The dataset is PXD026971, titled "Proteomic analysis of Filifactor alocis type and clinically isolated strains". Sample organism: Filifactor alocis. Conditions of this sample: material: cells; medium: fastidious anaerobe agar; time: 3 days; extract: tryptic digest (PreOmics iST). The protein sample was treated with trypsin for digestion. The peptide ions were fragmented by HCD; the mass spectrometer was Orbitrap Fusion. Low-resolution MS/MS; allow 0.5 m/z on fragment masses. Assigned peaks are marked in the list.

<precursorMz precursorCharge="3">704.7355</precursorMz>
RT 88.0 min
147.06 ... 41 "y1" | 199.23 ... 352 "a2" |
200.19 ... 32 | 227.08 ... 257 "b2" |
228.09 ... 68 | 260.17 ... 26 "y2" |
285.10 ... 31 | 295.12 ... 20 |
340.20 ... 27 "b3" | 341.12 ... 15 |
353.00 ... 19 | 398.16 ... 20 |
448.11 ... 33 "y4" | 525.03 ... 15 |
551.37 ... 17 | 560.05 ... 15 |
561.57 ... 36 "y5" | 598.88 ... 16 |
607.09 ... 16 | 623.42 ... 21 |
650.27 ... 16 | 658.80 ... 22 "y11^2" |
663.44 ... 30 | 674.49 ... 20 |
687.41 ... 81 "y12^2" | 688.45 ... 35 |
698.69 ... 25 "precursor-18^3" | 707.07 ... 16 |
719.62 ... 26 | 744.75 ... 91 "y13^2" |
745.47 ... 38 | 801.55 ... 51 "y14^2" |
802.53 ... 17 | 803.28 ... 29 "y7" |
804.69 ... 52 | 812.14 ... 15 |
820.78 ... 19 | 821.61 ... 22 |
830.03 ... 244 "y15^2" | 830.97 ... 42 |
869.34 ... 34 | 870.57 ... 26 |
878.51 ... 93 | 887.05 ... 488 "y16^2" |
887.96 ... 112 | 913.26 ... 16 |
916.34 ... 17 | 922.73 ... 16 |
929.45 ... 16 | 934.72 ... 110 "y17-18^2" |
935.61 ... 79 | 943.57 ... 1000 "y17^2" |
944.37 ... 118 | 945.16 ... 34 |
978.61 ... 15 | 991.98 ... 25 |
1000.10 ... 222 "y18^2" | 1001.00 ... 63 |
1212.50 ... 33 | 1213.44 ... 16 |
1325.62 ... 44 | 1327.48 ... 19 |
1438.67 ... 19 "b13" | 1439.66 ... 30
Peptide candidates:
1. ILLNGIDGIREDEIISTLK: 99%
Modified residues: none | Calculated monoisotopic mass: 2111.1838 Da | Error: +0.4 ppm | Explained intensity: 68% | Bonds covered: 14 of 18 | Protein: DUF3783 domain-containing protein (HMPREF0389_00395, D6GS39) | Position in protein: 4-22 | Taxon: Filifactor alocis | Measured neutral mass: 2111.185 Da